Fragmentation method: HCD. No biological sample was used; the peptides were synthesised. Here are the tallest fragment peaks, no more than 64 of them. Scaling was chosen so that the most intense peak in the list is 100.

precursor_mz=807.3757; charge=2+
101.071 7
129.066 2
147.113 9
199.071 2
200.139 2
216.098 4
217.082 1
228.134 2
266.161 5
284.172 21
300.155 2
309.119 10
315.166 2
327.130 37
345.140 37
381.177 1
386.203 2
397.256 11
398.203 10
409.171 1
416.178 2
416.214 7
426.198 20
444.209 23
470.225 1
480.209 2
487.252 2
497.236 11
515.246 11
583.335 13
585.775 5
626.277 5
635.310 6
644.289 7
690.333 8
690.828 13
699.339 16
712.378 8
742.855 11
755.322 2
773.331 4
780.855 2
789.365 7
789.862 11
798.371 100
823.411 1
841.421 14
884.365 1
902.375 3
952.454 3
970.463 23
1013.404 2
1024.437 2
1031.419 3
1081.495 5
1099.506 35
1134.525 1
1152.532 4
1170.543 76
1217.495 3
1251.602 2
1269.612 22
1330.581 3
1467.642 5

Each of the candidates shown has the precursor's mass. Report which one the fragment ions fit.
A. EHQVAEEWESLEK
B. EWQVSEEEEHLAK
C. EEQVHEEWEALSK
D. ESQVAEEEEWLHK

Answer D: ESQVAEEEEWLHK. The matched b and y ions number 3 for A, 5 for B, 3 for C and 25 for D.

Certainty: 99%
Explained peaks:
  101.071 immonium Q
  147.113 y1
  199.071 b2-H2O
  200.139 int. QV-CO
  216.098 int. SQ
  217.082 b2
  228.134 int. QV
  266.161 y2-H2O
  284.172 y2
  300.155 int. VAE
  315.166 int. SQV
  327.130 b3-H2O
  345.140 b3
  386.203 int. SQVA
  397.256 y3
  416.214 a4
  426.198 b4-H2O
  444.209 b4
  487.252 a5
  497.236 b5-H2O
  515.246 b5
  583.335 y4
  585.775 y9²⁺
  626.277 b6-H2O
  635.310 y10²⁺
  644.289 b6
  690.333 y11-H2O²⁺
  690.828 y11-NH3²⁺
  699.339 y11²⁺
  712.378 y5
  742.855 y12²⁺
  755.322 b7-H2O
  773.331 b7
  798.371 precursor-H2O²⁺
  823.411 y6-H2O
  841.421 y6
  884.365 b8-H2O
  902.375 b8
  952.454 y7-H2O
  970.463 y7
  1013.404 b9-H2O
  1031.419 b9
  1081.495 y8-H2O
  1099.506 y8
  1152.532 y9-H2O
  1170.543 y9
  1217.495 b10
  1251.602 y10-H2O
  1269.612 y10
  1330.581 b11
  1467.642 b12